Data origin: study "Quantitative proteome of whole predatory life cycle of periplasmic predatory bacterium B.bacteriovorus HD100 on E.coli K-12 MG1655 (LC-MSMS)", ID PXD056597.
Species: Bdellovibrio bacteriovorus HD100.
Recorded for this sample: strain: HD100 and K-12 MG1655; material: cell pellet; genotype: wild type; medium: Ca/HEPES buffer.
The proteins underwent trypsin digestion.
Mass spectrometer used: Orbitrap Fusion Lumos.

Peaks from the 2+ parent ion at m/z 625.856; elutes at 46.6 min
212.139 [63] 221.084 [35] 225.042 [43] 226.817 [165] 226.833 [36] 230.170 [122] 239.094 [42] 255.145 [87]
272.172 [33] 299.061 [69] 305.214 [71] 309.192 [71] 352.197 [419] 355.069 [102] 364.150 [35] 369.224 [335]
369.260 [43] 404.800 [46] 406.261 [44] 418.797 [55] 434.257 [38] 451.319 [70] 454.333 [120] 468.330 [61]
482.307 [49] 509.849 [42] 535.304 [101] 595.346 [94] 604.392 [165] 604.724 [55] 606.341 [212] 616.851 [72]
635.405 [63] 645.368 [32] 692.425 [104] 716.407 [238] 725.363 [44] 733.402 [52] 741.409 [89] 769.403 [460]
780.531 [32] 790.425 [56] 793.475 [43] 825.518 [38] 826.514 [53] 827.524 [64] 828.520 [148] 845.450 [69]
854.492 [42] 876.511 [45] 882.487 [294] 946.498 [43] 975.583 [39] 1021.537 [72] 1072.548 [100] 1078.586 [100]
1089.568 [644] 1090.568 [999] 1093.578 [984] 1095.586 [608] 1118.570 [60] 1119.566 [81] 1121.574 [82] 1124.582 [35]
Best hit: (+304.21)-TEAYIPPR, firm
Modified residues: a TMTpro tag on the N-terminus; Molecular formula: C51[13C]7H92N12[15N]2O16; Monoisotopic mass: 1249.6991 Da; Matched intensity: 30%; Cleavages seen: 6 of 7; Source protein: Transcription termination/antitermination protein NusA (nusA, Q6MMS7); Position in protein: 163-170; Taxon: Bdellovibrio bacteriovorus; Precursor neutral mass: 1249.697 Da; Order taken from the database: P7-R8
Peak labels: 272.17 [y2] | 369.22 [y3] | 482.31 [y4] | 645.37 [y5] | 716.41 [y6] | 845.45 [y7] | 406.26 [b1] | 535.30 [b2] | 606.34 [b3] | 769.40 [b4] | 882.49 [b5] | 255.15 [y2-17] | 352.20 [y3-17] | 741.41 [a4] | 854.49 [a5] | 616.85 [prec-18^2] | 364.15 [int(EAY)] | 305.21 [whole tag]